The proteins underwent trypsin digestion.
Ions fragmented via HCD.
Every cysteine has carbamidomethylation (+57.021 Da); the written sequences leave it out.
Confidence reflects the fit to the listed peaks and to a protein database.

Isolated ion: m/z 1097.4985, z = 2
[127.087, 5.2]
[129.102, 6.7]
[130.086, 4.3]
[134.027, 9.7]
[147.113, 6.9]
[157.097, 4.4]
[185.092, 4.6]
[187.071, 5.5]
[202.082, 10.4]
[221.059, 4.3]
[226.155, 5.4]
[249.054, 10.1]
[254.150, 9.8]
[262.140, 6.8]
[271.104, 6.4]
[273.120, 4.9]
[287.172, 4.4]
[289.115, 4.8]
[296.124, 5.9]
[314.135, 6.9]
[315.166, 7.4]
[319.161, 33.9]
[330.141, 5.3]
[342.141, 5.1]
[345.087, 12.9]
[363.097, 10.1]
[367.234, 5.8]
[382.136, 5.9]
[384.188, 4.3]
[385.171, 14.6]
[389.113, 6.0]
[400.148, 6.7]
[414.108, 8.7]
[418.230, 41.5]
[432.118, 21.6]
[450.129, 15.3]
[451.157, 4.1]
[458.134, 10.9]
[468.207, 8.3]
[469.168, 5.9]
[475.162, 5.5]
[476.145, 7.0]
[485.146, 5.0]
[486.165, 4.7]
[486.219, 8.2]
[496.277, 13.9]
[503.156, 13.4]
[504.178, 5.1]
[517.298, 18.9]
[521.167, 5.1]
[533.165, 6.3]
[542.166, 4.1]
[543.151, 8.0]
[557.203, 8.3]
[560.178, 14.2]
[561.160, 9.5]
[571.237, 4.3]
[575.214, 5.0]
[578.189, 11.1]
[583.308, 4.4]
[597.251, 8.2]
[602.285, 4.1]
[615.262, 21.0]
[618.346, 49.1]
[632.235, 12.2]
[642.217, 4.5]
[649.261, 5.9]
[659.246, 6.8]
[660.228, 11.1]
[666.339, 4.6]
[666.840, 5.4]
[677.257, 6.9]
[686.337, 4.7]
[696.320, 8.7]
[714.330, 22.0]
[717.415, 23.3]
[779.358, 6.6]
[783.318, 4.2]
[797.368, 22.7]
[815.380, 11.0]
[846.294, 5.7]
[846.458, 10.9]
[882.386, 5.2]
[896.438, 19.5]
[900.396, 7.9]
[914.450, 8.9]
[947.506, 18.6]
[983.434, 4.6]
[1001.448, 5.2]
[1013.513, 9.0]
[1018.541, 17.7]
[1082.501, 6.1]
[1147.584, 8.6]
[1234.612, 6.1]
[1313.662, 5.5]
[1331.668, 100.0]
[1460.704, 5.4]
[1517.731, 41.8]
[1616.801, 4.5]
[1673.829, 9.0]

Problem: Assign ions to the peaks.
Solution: {"147.113": "y1", "262.140": "y2", "319.161": "y3", "418.230": "y4", "517.298": "y5", "618.346": "y6", "717.415": "y7", "846.458": "y8", "947.506": "y9", "1018.541": "y10", "1147.584": "y11", "1234.612": "y12", "1331.668": "y13", "666.339": "y13^2", "1460.704": "y14", "1517.731": "y15", "1616.801": "y16", "1673.829": "y17", "363.097": "b3", "450.129": "b4", "521.167": "b5", "578.189": "b6", "677.257": "b7", "129.102": "y1-18", "130.086": "y1-17", "1313.662": "y13-18", "345.087": "b3-18", "432.118": "b4-18", "503.156": "b5-18", "560.178": "b6-18", "561.160": "b6-17", "659.246": "b7-18", "660.228": "b7-17", "846.294": "b9-17", "649.261": "a7", "157.097": "internal GV", "185.092": "internal PS", "187.071": "internal GE", "296.124": "internal EPS-18", "314.135": "internal EPS", "315.166": "internal SAGV", "385.171": "internal PSEA", "486.219": "internal PSEAT", "615.262": "internal PSEATE", "666.840": "y13^2 isotope"}

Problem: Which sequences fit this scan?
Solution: CSN[Deamidated]SAGVGEPSEATEVTVVGDK 0.99